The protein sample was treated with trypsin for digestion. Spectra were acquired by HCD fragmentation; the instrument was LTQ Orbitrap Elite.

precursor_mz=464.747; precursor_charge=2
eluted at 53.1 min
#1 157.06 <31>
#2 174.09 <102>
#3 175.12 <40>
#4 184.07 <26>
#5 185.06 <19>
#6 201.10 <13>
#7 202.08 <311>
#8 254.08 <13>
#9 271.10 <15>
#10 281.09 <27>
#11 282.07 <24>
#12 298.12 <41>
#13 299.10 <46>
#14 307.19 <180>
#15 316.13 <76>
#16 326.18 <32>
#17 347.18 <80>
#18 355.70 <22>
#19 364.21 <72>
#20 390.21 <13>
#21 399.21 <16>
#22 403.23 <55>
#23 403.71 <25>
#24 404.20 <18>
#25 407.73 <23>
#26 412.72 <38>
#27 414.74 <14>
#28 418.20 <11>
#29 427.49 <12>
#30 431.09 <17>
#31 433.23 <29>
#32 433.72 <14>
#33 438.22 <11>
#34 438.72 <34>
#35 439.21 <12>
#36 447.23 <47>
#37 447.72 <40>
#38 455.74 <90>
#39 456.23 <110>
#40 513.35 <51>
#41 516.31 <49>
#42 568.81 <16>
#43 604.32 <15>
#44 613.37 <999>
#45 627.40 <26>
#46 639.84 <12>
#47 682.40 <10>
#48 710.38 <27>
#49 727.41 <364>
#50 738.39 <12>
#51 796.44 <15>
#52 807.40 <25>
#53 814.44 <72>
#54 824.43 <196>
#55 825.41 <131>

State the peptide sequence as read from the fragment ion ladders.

The precursor, m/z 464.747 with charge state 2+, has neutral mass 927.479 Da.

Take water plus a proton (19.018) as the start and read the y series from the C-terminus:
y1 175.12: +156.10 = R
y ion 403.23: +228.11 = a gap consistent with D + L/I, or E + V, or M + P
y ion 516.31: +113.08 = L/I
y ion 613.37: +97.06 = P
y ion 727.41: +114.04 = N
y ion 814.44: +87.03 = S
Last y ion to whole peptide (MH+): 114.05 = N

b series read N-terminus first; origin at a proton (1.007):
b2 202.08: +201.07 = a gap consistent with N + S
b3 316.13: +114.05 = N

These singly charged ions give only part of the sequence: NSNPL[228.11]R. L stands for leucine or isoleucine, which have the same mass.

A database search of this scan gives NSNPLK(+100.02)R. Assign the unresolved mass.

228.11 = K(+100.02) (calculated 228.111)
Whole peptide: calculated 927.477 Da, measured 927.479.

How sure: confident
Peak identities:
m/z 613.37: y4+
m/z 727.41: y5+
m/z 202.08: b2+
m/z 307.19: y4++
m/z 456.23: precursor-NH3++
m/z 174.09: a2+
m/z 455.74: precursor-H2O++
m/z 316.13: b3+
m/z 814.44: y6+
m/z 364.21: y5++
m/z 403.23: y2+
m/z 516.31: y3+
m/z 299.10: b3-NH3+
m/z 298.12: b3-H2O+
m/z 175.12: y1+
m/z 710.38: y5-NH3+
m/z 184.07: b2-H2O+
m/z 407.73: y6++
m/z 355.70: y5-NH3++
m/z 185.06: b2-NH3+
m/z 399.21: y6-NH3++
m/z 796.44: y6-H2O+